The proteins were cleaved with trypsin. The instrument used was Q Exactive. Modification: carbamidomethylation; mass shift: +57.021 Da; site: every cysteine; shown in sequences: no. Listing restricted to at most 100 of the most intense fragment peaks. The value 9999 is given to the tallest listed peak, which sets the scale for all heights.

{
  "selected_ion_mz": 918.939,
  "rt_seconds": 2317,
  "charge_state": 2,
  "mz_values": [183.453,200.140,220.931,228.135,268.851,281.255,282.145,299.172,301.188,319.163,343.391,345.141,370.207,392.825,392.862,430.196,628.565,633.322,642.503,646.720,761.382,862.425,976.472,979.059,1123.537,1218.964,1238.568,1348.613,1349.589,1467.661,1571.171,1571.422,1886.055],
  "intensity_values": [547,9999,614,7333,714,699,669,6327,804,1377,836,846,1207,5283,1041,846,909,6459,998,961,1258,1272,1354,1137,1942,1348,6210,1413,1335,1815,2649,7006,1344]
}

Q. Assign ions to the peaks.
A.
200.140 → a2
228.135 → b2
282.145 → b3-NH3
299.172 → b3
319.163 → y3
345.141 → TQD internal
370.207 → b4
430.196 → y4-NH3
633.322 → y6
761.382 → y7
862.425 → y8
976.472 → y9
1123.537 → y10
1238.568 → y11
1348.613 → y12-H2O
1349.589 → y12-NH3

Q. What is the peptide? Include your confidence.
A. NIAATQDFNTQSVQGDK (near certain)